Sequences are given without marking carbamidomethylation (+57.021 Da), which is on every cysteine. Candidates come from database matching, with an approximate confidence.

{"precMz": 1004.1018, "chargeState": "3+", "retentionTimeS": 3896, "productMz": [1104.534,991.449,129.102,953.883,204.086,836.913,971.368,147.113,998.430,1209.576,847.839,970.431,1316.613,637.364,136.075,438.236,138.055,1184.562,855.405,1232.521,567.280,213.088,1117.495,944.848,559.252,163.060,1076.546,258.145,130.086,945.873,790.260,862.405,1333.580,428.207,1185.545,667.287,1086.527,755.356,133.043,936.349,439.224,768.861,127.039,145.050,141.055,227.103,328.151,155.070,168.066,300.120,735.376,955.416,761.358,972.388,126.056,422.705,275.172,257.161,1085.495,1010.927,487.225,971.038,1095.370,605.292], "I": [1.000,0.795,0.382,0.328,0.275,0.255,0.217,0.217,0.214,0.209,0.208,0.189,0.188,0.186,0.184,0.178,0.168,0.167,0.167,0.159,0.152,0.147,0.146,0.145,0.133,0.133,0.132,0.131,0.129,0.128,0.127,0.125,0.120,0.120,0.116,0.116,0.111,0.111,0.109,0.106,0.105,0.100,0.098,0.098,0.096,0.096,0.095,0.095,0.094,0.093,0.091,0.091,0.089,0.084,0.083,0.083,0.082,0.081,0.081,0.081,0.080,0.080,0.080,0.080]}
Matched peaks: 147.11: y1 +K | 275.17: y2 +Q | 438.24: y3 +Y | 567.28: y4 +E | 855.41: y6 +CK | 428.21: y6++ | 970.43: y7 +D | 1117.50: y8 +F | 559.25: y8++ | 1232.52: y9 +D | 1333.58: y10 +T | 667.29: y10++ | 847.84: y13++ +SCN | 953.88: y15++ +PD | 761.36: b6 | 862.41: b7 +T | 991.45: b8 +E | 1104.53: b9 +L | 1316.61: b11 +PD | 129.10: y1-H2O | 130.09: y1-NH3 | 257.16: y2-H2O | 258.15: y2-NH3 | 422.71: b7-H2O++ | 487.23: b8-H2O++ | 1086.53: b9-H2O | 1184.56: b10-NH3 | 1076.55: a9 | 998.43: precursor-NH3+++ | 213.09: int PD | 300.12: int PDS | 133.04: imm. C(cam) | 136.08: imm. Y
Peptide candidates:
- ERLTCTTELPDSCNTDFDCKEYQK [high]
Formula: C123H192N34O48S3
Theoretical neutral mass: 3009.2790 Da
Error: +1.5 ppm
Bond coverage: 14 of 23

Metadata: The biological material was derived from Homo sapiens. Sample details: material: ejaculated spermatozoa. The protease here was trypsin. Fragmentation mode: HCD.